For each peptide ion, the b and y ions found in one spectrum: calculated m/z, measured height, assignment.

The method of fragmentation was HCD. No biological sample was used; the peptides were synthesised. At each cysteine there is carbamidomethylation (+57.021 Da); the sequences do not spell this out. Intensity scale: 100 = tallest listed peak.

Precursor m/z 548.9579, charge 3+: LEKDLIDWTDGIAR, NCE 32
{"mz": 531.289, "int": 100} (y5+)
{"mz": 416.262, "int": 80} (y4+)
{"mz": 632.336, "int": 79} (y6+)
{"mz": 827.451, "int": 27} (b7+)
{"mz": 599.340, "int": 24} (b5+)
{"mz": 933.442, "int": 23} (y8+)
{"mz": 818.416, "int": 21} (y7+)
{"mz": 486.256, "int": 14} (b4+)
{"mz": 712.424, "int": 13} (b6+)
{"mz": 246.156, "int": 12} (y2+)
{"mz": 175.119, "int": 10} (y1+)
{"mz": 243.134, "int": 10} (b2+)
{"mz": 359.240, "int": 6} (y3+)
{"mz": 701.870, "int": 5} (y12++)
{"mz": 1013.530, "int": 4} (b8+)
{"mz": 414.229, "int": 3} (b7++)
{"mz": 615.306, "int": 3} (b10++)
{"mz": 371.229, "int": 2} (b3+)
{"mz": 507.269, "int": 2} (b8++)
{"mz": 316.672, "int": 1} (y6++)

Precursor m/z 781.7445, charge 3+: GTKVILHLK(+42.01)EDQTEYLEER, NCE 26
{"mz": 1029.031, "int": 100} (y16++)
{"mz": 709.352, "int": 57} (y5+)
{"mz": 939.442, "int": 56} (y7+)
{"mz": 979.497, "int": 53} (y15++)
{"mz": 866.413, "int": 47} (y13++)
{"mz": 838.394, "int": 40} (y6+)
{"mz": 1311.570, "int": 38} (y10+)
{"mz": 638.867, "int": 37} (b11++)
{"mz": 922.955, "int": 35} (y14++)
{"mz": 1020.536, "int": 32} (b17++)
{"mz": 386.240, "int": 31} (b4+)
{"mz": 516.832, "int": 30} (b9++)
{"mz": 1182.527, "int": 30} (y9+)
{"mz": 702.896, "int": 29} (b12++)
{"mz": 546.288, "int": 25} (y4+)
{"mz": 817.941, "int": 25} (b14++)
{"mz": 1093.079, "int": 23} (y17++)
{"mz": 1067.500, "int": 22} (y8+)
{"mz": 749.467, "int": 21} (b7+)
{"mz": 304.162, "int": 20} (y2+)
{"mz": 433.204, "int": 19} (y3+)
{"mz": 753.420, "int": 19} (b13++)
{"mz": 1481.675, "int": 17} (y11+)
{"mz": 862.551, "int": 16} (b8+)
{"mz": 581.353, "int": 15} (b10++)
{"mz": 612.408, "int": 14} (b6+)
{"mz": 175.119, "int": 13} (y1+)
{"mz": 499.324, "int": 13} (b5+)
{"mz": 899.473, "int": 12} (b15++)
{"mz": 1594.760, "int": 12} (y12+)
{"mz": 375.237, "int": 11} (b7++)
{"mz": 797.883, "int": 11} (y12++)
{"mz": 956.015, "int": 11} (b16++)
{"mz": 1032.656, "int": 11} (b9+)
{"mz": 1276.726, "int": 9} (b11+)
{"mz": 159.076, "int": 5} (b2+)
{"mz": 287.171, "int": 5} (b3+)
{"mz": 1161.699, "int": 5} (b10+)
{"mz": 741.341, "int": 4} (y11++)

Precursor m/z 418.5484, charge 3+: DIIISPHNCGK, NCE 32
{"mz": 356.663, "int": 100} (y6++)
{"mz": 308.137, "int": 92} (y5++)
{"mz": 615.267, "int": 81} (y5+)
{"mz": 712.320, "int": 75} (y6+)
{"mz": 799.352, "int": 75} (y7+)
{"mz": 400.179, "int": 57} (y7++)
{"mz": 478.208, "int": 48} (y4+)
{"mz": 229.118, "int": 36} (b2+)
{"mz": 364.165, "int": 16} (y3+)
{"mz": 456.721, "int": 16} (y8++)
{"mz": 912.436, "int": 12} (y8+)
{"mz": 204.134, "int": 7} (y2+)
{"mz": 513.263, "int": 7} (y9++)
{"mz": 147.113, "int": 6} (y1+)
{"mz": 342.202, "int": 2} (b3+)
{"mz": 554.266, "int": 2} (b10++)

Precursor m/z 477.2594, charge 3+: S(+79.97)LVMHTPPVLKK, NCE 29
{"mz": 575.344, "int": 100} (y10++)
{"mz": 681.466, "int": 99} (y6+)
{"mz": 584.413, "int": 78} (y5+)
{"mz": 460.290, "int": 66} (y8++)
{"mz": 341.237, "int": 48} (y6++)
{"mz": 782.513, "int": 44} (y7+)
{"mz": 525.810, "int": 39} (y9++)
{"mz": 388.292, "int": 34} (y3+)
{"mz": 631.886, "int": 26} (y11++)
{"mz": 487.360, "int": 25} (y4+)
{"mz": 147.113, "int": 24} (y1+)
{"mz": 275.208, "int": 21} (y2+)
{"mz": 919.572, "int": 17} (y8+)
{"mz": 292.710, "int": 7} (y5++)
{"mz": 380.158, "int": 5} (b3+)
{"mz": 391.760, "int": 4} (y7++)
{"mz": 194.650, "int": 2} (y3++)